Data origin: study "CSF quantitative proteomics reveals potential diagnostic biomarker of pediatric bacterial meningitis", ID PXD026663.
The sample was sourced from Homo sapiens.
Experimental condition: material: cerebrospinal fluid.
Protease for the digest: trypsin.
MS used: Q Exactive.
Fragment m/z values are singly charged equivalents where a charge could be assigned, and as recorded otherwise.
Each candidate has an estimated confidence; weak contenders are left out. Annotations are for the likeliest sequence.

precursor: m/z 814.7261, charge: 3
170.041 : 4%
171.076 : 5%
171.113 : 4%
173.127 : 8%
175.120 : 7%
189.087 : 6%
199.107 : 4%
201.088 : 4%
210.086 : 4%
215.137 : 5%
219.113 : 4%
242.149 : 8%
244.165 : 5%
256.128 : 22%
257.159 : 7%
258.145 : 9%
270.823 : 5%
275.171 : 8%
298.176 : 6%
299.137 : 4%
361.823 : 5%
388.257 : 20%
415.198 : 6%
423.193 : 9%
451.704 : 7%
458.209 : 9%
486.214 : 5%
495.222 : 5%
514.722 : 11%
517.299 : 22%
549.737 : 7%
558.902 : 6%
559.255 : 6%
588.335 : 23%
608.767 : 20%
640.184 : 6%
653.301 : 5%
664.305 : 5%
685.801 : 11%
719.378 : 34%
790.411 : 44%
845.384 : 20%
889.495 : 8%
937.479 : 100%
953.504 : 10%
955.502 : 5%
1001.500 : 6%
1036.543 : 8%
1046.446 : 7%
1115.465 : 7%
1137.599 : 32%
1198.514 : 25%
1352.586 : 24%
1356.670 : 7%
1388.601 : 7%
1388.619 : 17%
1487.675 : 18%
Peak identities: 275.171 = y2 +QK, 388.257 = y3 +L, 517.299 = y4 +E, 588.335 = y5 +A, 719.378 = y6 +M, 790.411 = y7 +A, 937.479 = y8 +F, 1036.543 = y9 +V, 1137.599 = y10 +T, 199.107 = b2 +TP, 298.176 = b3 +V, 458.209 = b4 +C(cam), 559.255 = b5 +T, 845.384 = b8 +TGQ, 1046.446 = b11 +GSG, 257.159 = y2-H2O, 258.145 = y2-NH3, 1115.465 = b12-H2O, 1388.619 = b15-H2O, 1487.675 = b16-H2O, 171.113 = a2, 171.076 = ST-H2O internal, 189.087 = ST internal, 201.088 = AE internal, 219.113 = FA internal, 242.149 = LQ internal
Assignment: TPVC(cam)TTGQGSGSTATVFAMAELQK (99%)
Molecular formula: C102H168N28O37S2
Calculated mass: 2441.1567 Da
Mass error: -0.1 ppm
Explained intensity: 62%
Backbone bonds with an ion: 15 of 23
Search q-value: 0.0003
Protein match: Multimerin-2 (MMRN2, Q9H8L6)
Position in protein: 895-918
Protein's organism: Homo sapiens
Neutral mass: 2441.156 Da
Order not fixed by the main ion series: T1-P2, T6-Q8, G9-G11, S12-A14, Q23-K24